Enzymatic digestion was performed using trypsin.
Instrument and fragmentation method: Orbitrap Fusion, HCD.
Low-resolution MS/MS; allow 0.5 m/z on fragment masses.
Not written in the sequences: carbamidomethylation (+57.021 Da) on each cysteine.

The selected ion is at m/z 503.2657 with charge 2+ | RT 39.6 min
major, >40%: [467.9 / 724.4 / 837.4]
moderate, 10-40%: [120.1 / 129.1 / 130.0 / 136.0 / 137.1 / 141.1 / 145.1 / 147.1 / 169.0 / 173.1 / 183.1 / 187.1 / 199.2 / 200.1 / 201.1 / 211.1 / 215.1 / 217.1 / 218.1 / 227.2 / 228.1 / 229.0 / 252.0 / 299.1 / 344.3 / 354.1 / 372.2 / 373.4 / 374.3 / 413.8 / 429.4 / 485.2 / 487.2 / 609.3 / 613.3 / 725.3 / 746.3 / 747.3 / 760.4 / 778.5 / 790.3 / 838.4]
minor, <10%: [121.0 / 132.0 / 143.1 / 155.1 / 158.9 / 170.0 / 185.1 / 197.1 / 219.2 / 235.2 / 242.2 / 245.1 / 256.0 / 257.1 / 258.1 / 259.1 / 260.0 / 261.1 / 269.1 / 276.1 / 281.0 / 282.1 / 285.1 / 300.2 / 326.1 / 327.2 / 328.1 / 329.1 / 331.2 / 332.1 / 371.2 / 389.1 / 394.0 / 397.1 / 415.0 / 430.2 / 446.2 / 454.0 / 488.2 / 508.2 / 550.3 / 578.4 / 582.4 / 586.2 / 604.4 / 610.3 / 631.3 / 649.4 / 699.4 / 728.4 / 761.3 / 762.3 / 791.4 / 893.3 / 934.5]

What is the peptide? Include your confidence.
APLDYDLAK
Confidence: 99%
Other candidates: none in contention

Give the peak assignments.
147.1  y_1
218.1  y_2
331.2  y_3
446.2  y_4
609.3  y_5
724.4  y_6
837.4  y_7
934.5  y_8
467.9  y_8++
169.0  b_2
397.1  b_4
129.1  y_1-H2O
141.1  a_2
136.0  Imm-Y
725.3  y_6 M+1
838.4  y_7 M+1

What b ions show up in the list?
b2 and b4.

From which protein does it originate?
Glutamate--cysteine ligase (GSH1, P32477), residues 400 to 408.

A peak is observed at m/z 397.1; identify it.
The identity of the m/z 397.1 peak is b_4: the first 4 residues (APLD), charge 1+.

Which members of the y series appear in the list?
y1, y2, y3, y4, y5, y6, y7 and y8.